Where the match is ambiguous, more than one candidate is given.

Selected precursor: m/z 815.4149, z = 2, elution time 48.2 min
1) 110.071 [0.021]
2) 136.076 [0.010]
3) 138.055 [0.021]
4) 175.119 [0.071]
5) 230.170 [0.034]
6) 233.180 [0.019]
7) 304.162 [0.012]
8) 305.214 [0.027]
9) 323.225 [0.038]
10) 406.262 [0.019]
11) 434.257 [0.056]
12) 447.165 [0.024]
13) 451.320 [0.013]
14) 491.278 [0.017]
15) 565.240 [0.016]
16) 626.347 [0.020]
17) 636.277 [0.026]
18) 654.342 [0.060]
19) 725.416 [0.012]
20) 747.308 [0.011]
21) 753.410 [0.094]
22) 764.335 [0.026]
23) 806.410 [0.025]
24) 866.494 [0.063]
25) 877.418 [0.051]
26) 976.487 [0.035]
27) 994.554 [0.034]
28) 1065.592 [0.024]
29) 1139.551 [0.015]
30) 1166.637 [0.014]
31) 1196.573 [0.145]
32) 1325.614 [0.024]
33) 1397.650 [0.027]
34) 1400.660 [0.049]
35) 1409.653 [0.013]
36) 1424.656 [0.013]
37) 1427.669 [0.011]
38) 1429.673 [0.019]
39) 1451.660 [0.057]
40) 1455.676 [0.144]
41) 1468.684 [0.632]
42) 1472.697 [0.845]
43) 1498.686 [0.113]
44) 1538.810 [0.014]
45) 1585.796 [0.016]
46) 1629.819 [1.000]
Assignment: (+304.21)-EGYVLQATC(+57.02)ER (very strong)
Formula: C63[13C]7H113N17[15N]2O23S; Calculated mass: 1628.8153 Da; Error: -0.0 ppm; Bonds covered: 10 of 10; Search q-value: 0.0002; Species: Rattus norvegicus; Precursor neutral mass: 1628.815 Da
Ion assignments:
1) 110.071 [0.021] [?]
2) 136.076 [0.010] [imm. Y]
3) 138.055 [0.021] [?]
4) 175.119 [0.071] [y1]
5) 230.170 [0.034] [?]
6) 233.180 [0.019] [?]
7) 304.162 [0.012] [y2]
8) 305.214 [0.027] [whole tag]
9) 323.225 [0.038] [?]
10) 406.262 [0.019] [a1]
11) 434.257 [0.056] [b1]
12) 447.165 [0.024] [y3-NH3]
13) 451.320 [0.013] [?]
14) 491.278 [0.017] [b2]
15) 565.240 [0.016] [y4]
16) 626.347 [0.020] [a3]
17) 636.277 [0.026] [y5]
18) 654.342 [0.060] [b3]
19) 725.416 [0.012] [a4]
20) 747.308 [0.011] [y6-NH3]
21) 753.410 [0.094] [b4]
22) 764.335 [0.026] [y6]
23) 806.410 [0.025] [precursor-H2O^2]
24) 866.494 [0.063] [b5]
25) 877.418 [0.051] [y7]
26) 976.487 [0.035] [y8]
27) 994.554 [0.034] [b6]
28) 1065.592 [0.024] [b7]
29) 1139.551 [0.015] [y9]
30) 1166.637 [0.014] [b8]
31) 1196.573 [0.145] [y10]
32) 1325.614 [0.024] [?]
33) 1397.650 [0.027] [?]
34) 1400.660 [0.049] [?]
35) 1409.653 [0.013] [?]
36) 1424.656 [0.013] [?]
37) 1427.669 [0.011] [?]
38) 1429.673 [0.019] [?]
39) 1451.660 [0.057] [?]
40) 1455.676 [0.144] [?]
41) 1468.684 [0.632] [?]
42) 1472.697 [0.845] [?]
43) 1498.686 [0.113] [?]
44) 1538.810 [0.014] [?]
45) 1585.796 [0.016] [?]
46) 1629.819 [1.000] [precursor]

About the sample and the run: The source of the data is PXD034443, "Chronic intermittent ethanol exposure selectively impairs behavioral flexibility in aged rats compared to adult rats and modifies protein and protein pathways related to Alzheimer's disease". This sample is of Rattus norvegicus origin. Recorded for this sample: material: hippocampus; time: young adult (8 weeks old at start); tmt mix: ethanol gavage and water gavage rats; fraction: 17. Protein cleavage by trypsin. Measurements were performed with Q Exactive HF as the instrument.